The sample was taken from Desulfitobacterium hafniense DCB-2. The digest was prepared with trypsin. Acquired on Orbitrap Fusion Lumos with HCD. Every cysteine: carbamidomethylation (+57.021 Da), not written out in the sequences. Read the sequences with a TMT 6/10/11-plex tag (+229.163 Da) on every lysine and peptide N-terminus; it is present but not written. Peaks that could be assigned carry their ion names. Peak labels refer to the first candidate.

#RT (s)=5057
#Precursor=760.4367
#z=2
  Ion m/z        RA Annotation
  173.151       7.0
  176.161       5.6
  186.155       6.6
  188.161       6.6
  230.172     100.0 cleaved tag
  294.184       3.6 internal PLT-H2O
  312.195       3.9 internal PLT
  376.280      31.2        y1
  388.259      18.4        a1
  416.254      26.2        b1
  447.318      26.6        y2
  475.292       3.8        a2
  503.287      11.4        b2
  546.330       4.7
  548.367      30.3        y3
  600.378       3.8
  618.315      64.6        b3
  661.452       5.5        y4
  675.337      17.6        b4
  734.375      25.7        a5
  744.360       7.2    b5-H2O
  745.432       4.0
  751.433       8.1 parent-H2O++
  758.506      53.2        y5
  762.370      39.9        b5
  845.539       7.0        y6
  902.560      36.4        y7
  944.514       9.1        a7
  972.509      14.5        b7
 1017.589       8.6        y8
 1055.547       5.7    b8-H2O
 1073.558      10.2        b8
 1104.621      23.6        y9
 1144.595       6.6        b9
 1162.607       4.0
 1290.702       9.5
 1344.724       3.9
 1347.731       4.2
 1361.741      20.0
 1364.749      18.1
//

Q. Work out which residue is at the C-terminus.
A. K, lysine.

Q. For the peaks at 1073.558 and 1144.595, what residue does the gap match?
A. Observed difference: 71.037. Matching residue: alanine (A). Residue mass: 71.037.

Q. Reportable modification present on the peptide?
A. No modifications to list.

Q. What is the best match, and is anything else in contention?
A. WSDGSPLTAK
Posterior probability: 99%

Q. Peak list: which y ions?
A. y1, y2, y3, y4, y5, y6, y7, y8 and y9.

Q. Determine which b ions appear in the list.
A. b1, b2, b3, b4, b5, b7, b8 and b9.